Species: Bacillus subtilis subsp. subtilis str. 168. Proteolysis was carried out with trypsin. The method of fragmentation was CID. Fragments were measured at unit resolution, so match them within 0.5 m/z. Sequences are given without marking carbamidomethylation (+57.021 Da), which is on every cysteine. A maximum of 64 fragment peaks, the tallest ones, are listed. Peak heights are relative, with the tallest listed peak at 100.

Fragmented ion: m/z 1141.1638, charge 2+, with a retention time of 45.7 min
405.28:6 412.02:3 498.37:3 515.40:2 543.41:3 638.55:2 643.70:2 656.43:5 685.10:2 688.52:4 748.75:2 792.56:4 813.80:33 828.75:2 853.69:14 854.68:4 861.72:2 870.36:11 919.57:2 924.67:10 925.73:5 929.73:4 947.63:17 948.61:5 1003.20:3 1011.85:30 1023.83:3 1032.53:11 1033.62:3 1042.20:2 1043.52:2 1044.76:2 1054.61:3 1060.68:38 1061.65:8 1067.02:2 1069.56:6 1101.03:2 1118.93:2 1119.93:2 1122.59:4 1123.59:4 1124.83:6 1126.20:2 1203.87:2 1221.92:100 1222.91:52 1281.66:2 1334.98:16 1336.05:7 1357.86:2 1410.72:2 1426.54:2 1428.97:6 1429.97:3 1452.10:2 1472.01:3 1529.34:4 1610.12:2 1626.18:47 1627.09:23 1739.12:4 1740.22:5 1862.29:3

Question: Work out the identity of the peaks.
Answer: 498.37 is y5-NH3+, 543.41 is b6+, 638.55 is b7-H2O+, 656.43 is b7+, 792.56 is b9-H2O+, 813.80 is y16++, 853.69 is y8+, 854.68 is y8+ M+1, 870.36 is y17++, 919.57 is a10+, 924.67 is y9+, 925.73 is y9+ M+1, 929.73 is b10-H2O+, 947.63 is b10+, 948.61 is b10+ M+1, 1011.85 is y20++, 1023.83 is y10+, 1060.68 is b11+, 1061.65 is b11+ M+1, 1124.83 is y11+, 1203.87 is y12-H2O+, 1221.92 is y12+, 1222.91 is y12+ M+1, 1334.98 is y13+, 1336.05 is y13+ M+1, 1357.86 is b14+, 1428.97 is b15+, 1429.97 is b15+ M+1, 1472.01 is y14+, 1626.18 is y16+, 1627.09 is y16+ M+1, 1862.29 is b19-H2O+

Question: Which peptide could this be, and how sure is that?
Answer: SGDLGILPGHIPTVAPLKIGAVR (confident, 99%)

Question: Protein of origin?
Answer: ATP synthase epsilon chain (atpC, P37812), residues 29 to 51.

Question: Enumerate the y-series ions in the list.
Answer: y8, y9, y10, y11, y12, y13, y14, y16, y17 and y20.

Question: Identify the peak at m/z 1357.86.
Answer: The peak at m/z 1357.86 is the ion b14+, which here means the first 14 residues (SGDLGILPGHIPTV), charge 1+.

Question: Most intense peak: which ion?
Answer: The peak at m/z 1221.92 is y12+: the last 12 residues (PTVAPLKIGAVR), charge 1+.